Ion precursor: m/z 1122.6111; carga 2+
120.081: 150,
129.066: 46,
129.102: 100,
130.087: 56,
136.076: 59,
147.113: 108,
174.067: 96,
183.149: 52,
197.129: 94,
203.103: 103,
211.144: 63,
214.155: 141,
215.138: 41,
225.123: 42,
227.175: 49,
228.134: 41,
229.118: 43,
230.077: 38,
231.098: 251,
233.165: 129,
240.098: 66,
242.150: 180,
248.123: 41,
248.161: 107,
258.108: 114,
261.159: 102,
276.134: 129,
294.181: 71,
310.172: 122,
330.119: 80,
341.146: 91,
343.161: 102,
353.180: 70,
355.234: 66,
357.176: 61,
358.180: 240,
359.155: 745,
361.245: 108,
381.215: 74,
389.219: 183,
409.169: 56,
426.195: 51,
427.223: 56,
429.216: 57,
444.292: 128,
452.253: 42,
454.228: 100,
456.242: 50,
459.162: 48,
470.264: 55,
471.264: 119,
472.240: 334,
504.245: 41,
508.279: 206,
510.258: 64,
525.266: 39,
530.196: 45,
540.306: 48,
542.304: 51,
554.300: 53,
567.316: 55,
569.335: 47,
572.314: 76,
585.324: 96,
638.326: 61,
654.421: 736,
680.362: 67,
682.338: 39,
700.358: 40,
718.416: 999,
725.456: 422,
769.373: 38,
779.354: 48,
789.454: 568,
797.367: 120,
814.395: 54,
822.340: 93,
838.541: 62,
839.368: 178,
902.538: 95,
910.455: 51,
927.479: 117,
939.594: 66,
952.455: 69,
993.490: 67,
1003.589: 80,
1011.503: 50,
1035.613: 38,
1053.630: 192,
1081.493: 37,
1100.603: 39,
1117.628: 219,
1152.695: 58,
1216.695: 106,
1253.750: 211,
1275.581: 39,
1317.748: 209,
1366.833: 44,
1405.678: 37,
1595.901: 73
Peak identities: 147.11 = y1 +K, 248.16 = y2 +T, 361.25 = y3 +L, 508.28 = y4 +M[Oxidation], 718.42 = y6 +PI, 789.45 = y7 +A, 902.54 = y8 +I, 1003.59 = y9 +T, 1117.63 = y10 +N, 1216.70 = y11 +V, 1317.75 = y12 +T, 231.10 = b2 +TE, 359.16 = b3 +Q, 472.24 = b4 +L, 585.32 = b5 +L, 700.36 = b6 +D, 814.40 = b7 +N, 927.48 = b8 +L, 129.10 = y1-H2O, 130.09 = y1-NH3, 654.42 = y6-CH4SO, 725.46 = y7-CH4SO, 838.54 = y8-CH4SO, 939.59 = y9-CH4SO, 1053.63 = y10-CH4SO, 1100.60 = y10-NH3, 1152.70 = y11-CH4SO, 1253.75 = y12-CH4SO, 1366.83 = y13-CH4SO, 1595.90 = y15-CH4SO, 341.15 = b3-H2O, 454.23 = b4-H2O, 567.32 = b5-H2O, 682.34 = b6-H2O, 797.37 = b7-NH3, 910.46 = b8-NH3, 1011.50 = b9-NH3, 203.10 = a2, 183.15 = PI-CO internal, 197.13 = LT-H2O internal, 211.14 = PI internal, 214.16 = QL-CO internal, 215.14 = LT internal, 227.18 = LL internal, 228.13 = NL internal, 229.12 = LD internal, 230.08 = DN internal, 240.10 = EQ-H2O internal, 242.15 = QL internal, 258.11 = EQ internal, 343.16 = LDN internal, 355.23 = QLL internal, 358.18 = PIM[Oxidation] internal, 429.22 = APIM[Oxidation] internal, 470.26 = QLLD internal, 471.26 = PIM[Oxidation]L internal, 572.31 = PIM[Oxidation]LT internal
Proposed peptide: TEQLLDNLTVNTIAPIM[Oxidation]LTK (0.99)
PTMs: oxidation on M17
Chemical formula: C98H170N24O33S
Calculated monoisotopic mass: 2243.2083 Da
Intensity explained: 74%
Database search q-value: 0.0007

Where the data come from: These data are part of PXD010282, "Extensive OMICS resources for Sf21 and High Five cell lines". The study's record names Spodoptera frugiperda and Trichoplusia ni. Conditions of this sample: strain: Sf21; material: cells; extract: tryptic peptides, high pH reversed-phase prefractionated; method: MaxQuant Andromeda peak list, HCD FTMS. Proteins were digested with trypsin. The software merged each recognised isotope cluster into one peak at charge 1.